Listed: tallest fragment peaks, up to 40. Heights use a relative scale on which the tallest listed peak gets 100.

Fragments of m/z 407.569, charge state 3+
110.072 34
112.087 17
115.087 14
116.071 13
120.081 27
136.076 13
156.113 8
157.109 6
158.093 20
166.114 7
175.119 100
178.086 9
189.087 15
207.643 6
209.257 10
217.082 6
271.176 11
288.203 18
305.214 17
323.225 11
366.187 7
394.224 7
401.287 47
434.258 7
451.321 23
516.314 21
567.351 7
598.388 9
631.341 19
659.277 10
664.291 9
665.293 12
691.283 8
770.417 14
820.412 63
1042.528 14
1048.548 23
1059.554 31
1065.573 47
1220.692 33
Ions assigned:
y1 175.119
y2 288.203
y3 401.287
y4 516.314
y5 631.341
y6^2+ 394.224
b1 434.258
b4 820.412
y1-H2O 157.109
y1-NH3 158.093
y2-NH3 271.176
y6-NH3 770.417
prec 1220.692
immonium R-NH3 112.087
cleaved tag 305.214
First choice: [TMTpro]-ERDDILR
Conf.: 0.99
PTMs: a TMTpro tag on the N-terminus
Molecular formula: C45[13C]7H90N14[15N]2O17
Monoisotopic mass: 1219.6845 Da
Cleavages seen: 6 of 6
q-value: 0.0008
Taxon: Homo sapiens
Residues the ladder does not order: none

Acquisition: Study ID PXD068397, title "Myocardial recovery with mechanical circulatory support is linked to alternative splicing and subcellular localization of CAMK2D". The sample originates from Homo sapiens. The digesting enzyme was trypsin. The instrument used was Q Exactive HF-X. Multiply charged fragments may be listed at their singly charged m/z, since the data were charge-deconvoluted.